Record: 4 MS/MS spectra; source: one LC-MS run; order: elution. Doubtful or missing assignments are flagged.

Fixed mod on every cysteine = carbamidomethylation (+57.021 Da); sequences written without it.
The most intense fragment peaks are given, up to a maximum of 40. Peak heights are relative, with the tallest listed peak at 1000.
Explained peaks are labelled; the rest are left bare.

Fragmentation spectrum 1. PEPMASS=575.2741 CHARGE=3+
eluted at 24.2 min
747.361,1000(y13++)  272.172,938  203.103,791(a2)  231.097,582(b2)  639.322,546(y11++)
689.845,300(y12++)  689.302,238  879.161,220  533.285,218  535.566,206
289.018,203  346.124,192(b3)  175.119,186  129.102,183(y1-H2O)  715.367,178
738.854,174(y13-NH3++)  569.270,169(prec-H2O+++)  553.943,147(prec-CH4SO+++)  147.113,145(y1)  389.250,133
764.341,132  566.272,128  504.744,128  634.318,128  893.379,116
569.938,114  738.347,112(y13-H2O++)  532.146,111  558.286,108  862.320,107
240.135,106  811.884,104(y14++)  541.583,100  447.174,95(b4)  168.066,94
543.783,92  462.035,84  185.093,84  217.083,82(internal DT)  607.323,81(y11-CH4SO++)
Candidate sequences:
1) TEDTPDKKM(ox)EVASEK (high, 90%)
Bonds covered: 5 of 14
Protein: Nuclear pore complex protein Nup50 (NUP50, Q9UKX7)
Protein's organism: Homo sapiens
Observed mass: 1722.800 Da
Order not shown by the fragments: P5-E14

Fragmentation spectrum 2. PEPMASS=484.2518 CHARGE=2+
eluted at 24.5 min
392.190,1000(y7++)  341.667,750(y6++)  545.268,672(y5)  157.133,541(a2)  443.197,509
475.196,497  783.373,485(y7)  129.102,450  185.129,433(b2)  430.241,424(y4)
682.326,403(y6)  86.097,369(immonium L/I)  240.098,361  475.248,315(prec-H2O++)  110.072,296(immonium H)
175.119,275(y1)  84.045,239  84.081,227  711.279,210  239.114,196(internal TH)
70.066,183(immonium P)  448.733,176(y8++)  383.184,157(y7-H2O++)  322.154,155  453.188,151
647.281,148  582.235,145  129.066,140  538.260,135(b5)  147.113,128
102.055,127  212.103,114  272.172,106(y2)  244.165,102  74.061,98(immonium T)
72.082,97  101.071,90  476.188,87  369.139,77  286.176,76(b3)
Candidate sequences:
1) ALTHN(deam)GTPR (very high, 99%)
Bonds covered: 7 of 8
Protein: Ras-related GTP-binding protein C (RRAGC, Q9HB90)
Protein's organism: Homo sapiens
Observed mass: 966.489 Da
Order not shown by the fragments: G6-T7

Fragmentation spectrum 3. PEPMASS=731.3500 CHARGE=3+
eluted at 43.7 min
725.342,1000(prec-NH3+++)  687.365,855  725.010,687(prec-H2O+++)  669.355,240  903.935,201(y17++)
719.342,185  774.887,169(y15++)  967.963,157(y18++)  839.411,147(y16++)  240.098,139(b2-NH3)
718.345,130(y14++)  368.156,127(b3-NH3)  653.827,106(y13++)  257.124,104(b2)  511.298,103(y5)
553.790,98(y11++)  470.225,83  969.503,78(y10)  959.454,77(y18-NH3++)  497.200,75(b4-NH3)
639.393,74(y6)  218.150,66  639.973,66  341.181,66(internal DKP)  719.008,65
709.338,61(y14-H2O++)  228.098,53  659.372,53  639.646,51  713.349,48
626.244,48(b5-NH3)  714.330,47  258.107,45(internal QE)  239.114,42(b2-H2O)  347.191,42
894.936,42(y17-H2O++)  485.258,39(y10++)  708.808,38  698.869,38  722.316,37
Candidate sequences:
1) QQQEELEAEHGTGDKPAAPR picked at isotope +1 (moderate, 70%)
2) Q(deam)QQEELEAEHGTGDKPAAPR (very low, 15%)
The extra dalton could be deamidation or an isotope peak.
Protein: Bystin (BYSL, Q13895)
Protein's organism: Homo sapiens
Observed mass: 2191.028 Da (M+1 peak)

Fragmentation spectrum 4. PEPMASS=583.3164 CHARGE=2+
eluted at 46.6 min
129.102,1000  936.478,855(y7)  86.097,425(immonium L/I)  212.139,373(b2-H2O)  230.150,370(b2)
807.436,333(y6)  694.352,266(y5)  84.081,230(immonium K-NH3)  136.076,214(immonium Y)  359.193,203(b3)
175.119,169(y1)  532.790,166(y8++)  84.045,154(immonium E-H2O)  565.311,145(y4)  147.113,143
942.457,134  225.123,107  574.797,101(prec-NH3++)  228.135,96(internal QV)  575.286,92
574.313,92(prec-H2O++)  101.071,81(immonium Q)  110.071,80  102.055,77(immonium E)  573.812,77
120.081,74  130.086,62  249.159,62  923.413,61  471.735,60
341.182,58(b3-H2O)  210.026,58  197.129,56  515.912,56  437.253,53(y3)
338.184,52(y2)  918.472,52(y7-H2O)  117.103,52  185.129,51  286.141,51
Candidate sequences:
1) TKEIEQVYR (very high, 99%)
Bonds covered: 8 of 8
Protein: Periphilin-1 (PPHLN1, Q8NEY8)
Protein's organism: Homo sapiens
Observed mass: 1164.618 Da
Order not shown by the fragments: none

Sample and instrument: Sample from Homo sapiens. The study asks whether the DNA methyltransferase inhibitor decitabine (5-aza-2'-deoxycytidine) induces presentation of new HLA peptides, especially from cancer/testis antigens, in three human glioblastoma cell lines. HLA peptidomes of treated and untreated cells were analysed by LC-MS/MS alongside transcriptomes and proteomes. Conditions of this sample: material: glioblastoma cell line cells. Ions fragmented via HCD.